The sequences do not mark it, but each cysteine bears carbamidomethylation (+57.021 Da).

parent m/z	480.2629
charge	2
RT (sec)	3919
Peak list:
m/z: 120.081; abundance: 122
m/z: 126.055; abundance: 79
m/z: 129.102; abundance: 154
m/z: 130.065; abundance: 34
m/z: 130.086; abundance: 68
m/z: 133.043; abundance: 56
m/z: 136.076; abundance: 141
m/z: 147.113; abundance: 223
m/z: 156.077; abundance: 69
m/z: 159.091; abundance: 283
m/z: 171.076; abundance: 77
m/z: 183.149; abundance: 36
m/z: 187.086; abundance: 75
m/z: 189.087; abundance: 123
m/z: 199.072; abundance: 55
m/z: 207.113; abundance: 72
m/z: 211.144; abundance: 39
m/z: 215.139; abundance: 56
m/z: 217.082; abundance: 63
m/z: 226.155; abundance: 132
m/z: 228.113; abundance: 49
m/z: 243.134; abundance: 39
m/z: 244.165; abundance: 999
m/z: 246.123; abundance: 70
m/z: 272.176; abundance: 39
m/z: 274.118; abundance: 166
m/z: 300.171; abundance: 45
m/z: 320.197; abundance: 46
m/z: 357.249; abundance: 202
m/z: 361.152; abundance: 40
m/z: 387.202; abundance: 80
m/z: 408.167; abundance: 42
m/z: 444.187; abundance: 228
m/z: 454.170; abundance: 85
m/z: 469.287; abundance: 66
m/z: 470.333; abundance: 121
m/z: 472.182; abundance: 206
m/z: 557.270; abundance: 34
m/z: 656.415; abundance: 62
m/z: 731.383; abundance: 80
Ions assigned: y2 244.165 | imm W 159.091 | y1 147.113 | b4-H2O 472.182 | y3 357.249 | int SW 274.118 | y1-H2O 129.102 | y2-H2O 226.155 | a2 189.087 | y4 470.333 | int SWI 387.202 | int SW-CO 246.123 | y1-NH3 130.086 | b2 217.082 | y5 656.415 | b2-H2O 199.072 | y5-NH3++ 320.197 | int WI 300.171 | int SSW 361.152 | int IP 211.144 | int WI-CO 272.176 | int IP-CO 183.149
Sequences that fit:
#1 ESSWIIPK, probability 99%
Modifications: none | Chemical formula: C45H70N10O13 | Theoretical neutral mass: 958.5124 Da | Error: -1.2 ppm | Intensity explained: 70% | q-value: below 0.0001 | From protein: Pre-mRNA-processing factor 40 homolog A isoform X1 (LOC113497376, A0A7E5VX70) | Position in protein: 161-168 | Order not fixed by the main ion series: E1-S2

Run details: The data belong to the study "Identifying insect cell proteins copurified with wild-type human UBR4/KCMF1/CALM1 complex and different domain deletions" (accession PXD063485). Sample organism: Trichoplusia ni. Conditions of this sample: strain: High Five cells; material: purified recombinant human UBR4/KCMF1/CALM1 complex with copurified insect proteins; extract: HisTrap affinity and size-exclusion purification. The peptides result from digestion with trypsin. The instrument was Orbitrap Exploris 480, and the fragmentation method was HCD.